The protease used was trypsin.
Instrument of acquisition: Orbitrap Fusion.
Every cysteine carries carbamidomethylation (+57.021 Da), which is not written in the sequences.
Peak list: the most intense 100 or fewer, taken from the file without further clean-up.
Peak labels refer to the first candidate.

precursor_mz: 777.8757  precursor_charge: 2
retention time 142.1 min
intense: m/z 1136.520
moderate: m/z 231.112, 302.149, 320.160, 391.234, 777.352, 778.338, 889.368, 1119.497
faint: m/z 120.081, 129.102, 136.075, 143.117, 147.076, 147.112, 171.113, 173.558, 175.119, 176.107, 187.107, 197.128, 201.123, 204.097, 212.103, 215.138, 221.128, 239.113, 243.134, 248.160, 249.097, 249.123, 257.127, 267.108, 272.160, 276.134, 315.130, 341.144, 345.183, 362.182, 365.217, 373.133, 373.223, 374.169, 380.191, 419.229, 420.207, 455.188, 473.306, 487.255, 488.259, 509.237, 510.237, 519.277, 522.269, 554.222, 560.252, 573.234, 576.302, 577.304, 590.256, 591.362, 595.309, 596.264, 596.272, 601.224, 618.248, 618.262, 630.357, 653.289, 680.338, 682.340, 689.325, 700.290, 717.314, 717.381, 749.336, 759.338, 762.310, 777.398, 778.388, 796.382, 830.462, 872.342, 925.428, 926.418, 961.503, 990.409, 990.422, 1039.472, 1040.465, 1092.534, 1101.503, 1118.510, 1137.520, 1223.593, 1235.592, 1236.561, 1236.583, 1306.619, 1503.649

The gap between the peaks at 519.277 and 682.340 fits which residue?
The residue mass of tyrosine (Y) is 163.063, which matches the gap of 163.063.

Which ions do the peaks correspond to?
* 147.112 = y1
* 248.160 = y2
* 420.207 = y4
* 519.277 = y5
* 682.340 = y6
* 796.382 = y7
* 925.428 = y8
* 1039.472 = y9
* 1136.520 = y10
* 1235.592 = y11
* 1306.619 = y12
* 249.123 = b2
* 320.160 = b3
* 419.229 = b4
* 129.102 = y1-H2O
* 1119.497 = y10-NH3
* 560.252 = y10-NH3++
* 231.112 = b2-H2O
* 302.149 = b3-H2O
* 1118.510 = b10-NH3
* 221.128 = a2
* 391.234 = a4
* 143.117 = AV-CO internal
* 171.113 = AV internal
* 197.128 = VP internal
* 212.103 = PN internal
* 272.160 = TAV internal
* 341.144 = PNE internal
* 455.188 = PNEN internal
* 618.248 = PNENY internal
* 120.081 = imm(F)
* 136.075 = imm(Y)
* 1137.520 = y10 M+1

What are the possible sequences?
FTAVPNENYVGDTK
Estimated confidence: 99%
Alternatives: none in contention

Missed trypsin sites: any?
None.

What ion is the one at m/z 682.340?
The annotation at m/z 682.340 is y6, which stands for the last 6 residues (YVGDTK), charge 1+.